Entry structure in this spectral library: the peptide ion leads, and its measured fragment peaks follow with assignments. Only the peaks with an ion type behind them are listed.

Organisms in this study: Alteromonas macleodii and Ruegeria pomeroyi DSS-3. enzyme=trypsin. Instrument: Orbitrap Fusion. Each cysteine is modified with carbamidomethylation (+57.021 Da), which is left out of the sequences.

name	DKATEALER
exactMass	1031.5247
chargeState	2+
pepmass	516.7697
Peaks
789.411 <100> y7
718.375 <84> y6
175.119 <59> y1
226.119 <34> b2-H2O
488.283 <21> y4
244.129 <21> b2
617.331 <12> y5
459.256 <11> y8++
315.166 <10> b3
297.155 <9> b3-H2O
771.402 <8> y7-H2O
227.102 <7> b2-NH3
158.092 <6> y1-NH3
Confidence in the match: 99%

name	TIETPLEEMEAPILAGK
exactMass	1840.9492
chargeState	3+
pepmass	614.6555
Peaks
187.144 <100> a2
598.390 <82> y6
183.149 <77> int PL-CO
211.144 <53> int PL
669.426 <49> y7
215.138 <41> b2
798.470 <40> y8
388.254 <39> y4
275.171 <35> y3
469.228 <28> int PLEE
340.186 <27> int PLE
204.134 <27> y2
299.699 <19> y6++
929.509 <17> y9
199.180 <17> int IL-CO
261.090 <17> int EM
395.267 <17> int APIL
445.228 <16> b4
259.091 <15> int EE
227.175 <15> int IL
312.190 <15> int TPL
324.229 <14> int PIL
895.442 <13> b8-H2O
913.451 <13> b8
441.233 <11> int IETP
780.454 <11> y8-H2O
344.182 <11> b3
294.180 <11> int TPL-H2O
784.409 <11> b7
Confidence in the match: 99%

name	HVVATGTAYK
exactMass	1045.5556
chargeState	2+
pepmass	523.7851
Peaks
209.141 <100> a2
237.136 <57> b2
810.435 <39> y8
310.177 <20> y2
711.369 <19> y7
318.193 <18> b3-H2O
909.506 <14> y9
336.203 <8> b3
648.356 <6> b7-H2O
381.213 <6> y3
640.333 <5> y6
Confidence in the match: 99%